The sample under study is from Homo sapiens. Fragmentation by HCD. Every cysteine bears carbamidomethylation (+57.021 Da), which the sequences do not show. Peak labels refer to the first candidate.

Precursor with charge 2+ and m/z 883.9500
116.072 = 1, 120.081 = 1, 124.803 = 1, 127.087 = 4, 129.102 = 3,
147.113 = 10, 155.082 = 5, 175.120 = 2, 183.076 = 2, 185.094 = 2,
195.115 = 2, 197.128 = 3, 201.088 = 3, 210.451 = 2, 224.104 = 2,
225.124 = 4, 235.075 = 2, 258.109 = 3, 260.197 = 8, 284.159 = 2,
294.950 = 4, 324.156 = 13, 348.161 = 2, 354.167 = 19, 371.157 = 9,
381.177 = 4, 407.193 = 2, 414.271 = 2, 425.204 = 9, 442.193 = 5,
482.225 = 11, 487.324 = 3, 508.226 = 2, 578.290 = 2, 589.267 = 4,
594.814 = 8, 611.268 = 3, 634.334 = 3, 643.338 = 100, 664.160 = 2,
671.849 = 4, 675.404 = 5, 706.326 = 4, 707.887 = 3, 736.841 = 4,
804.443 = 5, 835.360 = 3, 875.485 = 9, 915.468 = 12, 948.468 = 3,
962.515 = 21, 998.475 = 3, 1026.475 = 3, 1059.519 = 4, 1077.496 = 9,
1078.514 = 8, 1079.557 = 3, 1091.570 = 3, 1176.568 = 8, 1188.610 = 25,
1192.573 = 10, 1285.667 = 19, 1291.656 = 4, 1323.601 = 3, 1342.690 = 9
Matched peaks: int GP-CO at 127.087; y1-H2O at 129.102; y1 at 147.113; int GP at 155.082; int EA-H2O at 183.076; int PP at 195.115; a2 at 197.128; int EA at 201.088; b2 at 225.124; int EAG at 258.109; y2 at 260.197; int PPE at 324.156; b3 at 354.167; int GPPE at 381.177; b4-H2O at 407.193; b4 at 425.204; b5 at 482.225; y4 at 487.324; y11(2+) at 594.814; int PPESAE at 611.268; y12-H2O(2+) at 634.334; y12(2+) at 643.338; y13(2+) at 671.849; y6 at 675.404; y7 at 804.443; y8 at 875.485; y9 at 962.515; y10 at 1091.570; y11 at 1188.610; y12 at 1285.667; y13 at 1342.690
Ranked matches:
- (-17.03)-QIEAGPPESAESTNILK (0.99)
PTMs: cyclisation to pyroglutamate on the N-terminus
Formula: C76H123N19O29
Intensity explained: 71%
Bonds covered: 13 of 16
Protein match: Caspase-5 (CASP5, P51878)
Species: Homo sapiens